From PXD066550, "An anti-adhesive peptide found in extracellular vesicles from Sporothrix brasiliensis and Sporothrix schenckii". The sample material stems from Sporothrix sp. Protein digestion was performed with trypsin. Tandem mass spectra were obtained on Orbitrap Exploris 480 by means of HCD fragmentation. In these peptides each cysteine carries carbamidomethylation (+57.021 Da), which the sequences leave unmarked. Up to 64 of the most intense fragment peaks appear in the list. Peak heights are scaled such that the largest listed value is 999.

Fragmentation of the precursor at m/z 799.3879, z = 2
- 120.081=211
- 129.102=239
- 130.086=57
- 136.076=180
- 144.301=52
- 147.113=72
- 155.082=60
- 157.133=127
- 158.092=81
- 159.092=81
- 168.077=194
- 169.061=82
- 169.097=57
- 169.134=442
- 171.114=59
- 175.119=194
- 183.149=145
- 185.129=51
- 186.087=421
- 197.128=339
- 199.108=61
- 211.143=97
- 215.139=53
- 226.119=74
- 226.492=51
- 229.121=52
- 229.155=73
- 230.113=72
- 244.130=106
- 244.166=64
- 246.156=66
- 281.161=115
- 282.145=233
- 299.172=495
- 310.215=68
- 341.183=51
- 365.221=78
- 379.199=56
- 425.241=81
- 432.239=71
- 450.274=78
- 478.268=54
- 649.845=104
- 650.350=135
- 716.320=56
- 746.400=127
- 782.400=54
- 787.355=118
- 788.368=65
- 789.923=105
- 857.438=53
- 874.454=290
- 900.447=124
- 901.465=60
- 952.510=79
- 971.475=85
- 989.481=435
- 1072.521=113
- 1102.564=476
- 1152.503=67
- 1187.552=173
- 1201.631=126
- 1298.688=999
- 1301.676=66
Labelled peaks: 175.119 -> y_1; 246.156 -> y_2; 716.320 -> y_5; 787.355 -> y_6; 900.447 -> y_7; 971.475 -> y_8; 1072.521 -> y_9; 1187.552 -> y_10; 158.092 -> y_1-NH3; 199.108 -> a_2; 120.081 -> imm. F; 136.076 -> imm. Y
Putative peptide: EPAIDTALAFCYAR, probability 99%
Chemical formula: C71H108N18O22S | Share of listed intensity explained: 16% | Cleavages seen: 8 of 13 | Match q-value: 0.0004
Likely interfering peptide: QGLPVIDQSNLWAR [z=2] - 186.087 -> b_2; 299.172 -> b_3; 432.239 -> y_3; 746.400 -> y_6; 874.454 -> y_7; 989.481 -> y_8; 1102.564 -> y_9; 1201.631 -> y_10; 1298.688 -> y_11